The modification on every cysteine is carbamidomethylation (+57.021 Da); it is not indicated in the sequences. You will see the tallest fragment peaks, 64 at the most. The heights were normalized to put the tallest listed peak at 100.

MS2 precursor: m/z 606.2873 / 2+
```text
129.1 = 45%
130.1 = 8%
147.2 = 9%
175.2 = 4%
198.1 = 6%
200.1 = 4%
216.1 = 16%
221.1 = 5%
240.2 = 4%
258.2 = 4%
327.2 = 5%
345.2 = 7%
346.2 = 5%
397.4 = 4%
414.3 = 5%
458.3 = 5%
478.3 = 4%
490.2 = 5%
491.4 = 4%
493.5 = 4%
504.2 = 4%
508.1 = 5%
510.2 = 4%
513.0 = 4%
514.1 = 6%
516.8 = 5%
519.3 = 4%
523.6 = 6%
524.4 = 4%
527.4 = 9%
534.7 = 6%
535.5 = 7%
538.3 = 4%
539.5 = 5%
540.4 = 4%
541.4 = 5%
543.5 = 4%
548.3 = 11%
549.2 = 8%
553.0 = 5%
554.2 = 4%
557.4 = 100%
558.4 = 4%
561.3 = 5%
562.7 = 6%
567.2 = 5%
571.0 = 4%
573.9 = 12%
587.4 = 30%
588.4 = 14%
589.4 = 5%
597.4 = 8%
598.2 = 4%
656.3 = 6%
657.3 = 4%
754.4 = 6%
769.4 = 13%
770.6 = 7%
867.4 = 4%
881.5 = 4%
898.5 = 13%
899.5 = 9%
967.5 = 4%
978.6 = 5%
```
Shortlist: {"SKELS[Phospho]PGSAQK": "almost certain, 99%"}
Mods: phosphorylation on S5 | Mass error: +0.5 ppm | Backbone bonds with an ion: 5 of 10
Fragment ions: y1-H2O at 129.1; y1 at 147.2; b2-H2O at 198.1; b2 at 216.1; y2-NH3 at 258.2; b3-H2O at 327.2; b3 at 345.2; b4 at 458.3; b5-H3PO4 at 527.4; parent-H3PO4 2+ at 557.4; y6 at 587.4; y6 iso1 at 588.4; y7-H3PO4 at 656.3; y7 at 754.4; y8-H3PO4 at 769.4; y8-H3PO4 iso1 at 770.6; y8 at 867.4; y9-H3PO4 at 898.5; y9-H3PO4 iso1 at 899.5; b10-H3PO4 at 967.5; y9-H2O at 978.6

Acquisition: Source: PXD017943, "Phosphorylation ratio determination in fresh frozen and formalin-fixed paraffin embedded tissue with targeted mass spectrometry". Species: Homo sapiens. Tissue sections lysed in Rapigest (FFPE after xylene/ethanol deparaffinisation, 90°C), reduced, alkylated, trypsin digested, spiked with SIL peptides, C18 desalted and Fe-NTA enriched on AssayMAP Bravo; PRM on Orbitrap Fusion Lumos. Sample details: material: fresh frozen brain tissue; clinical group: normal brain. Source instrument: Orbitrap Fusion Lumos. Low-resolution MS/MS; allow 0.5 m/z on fragment masses.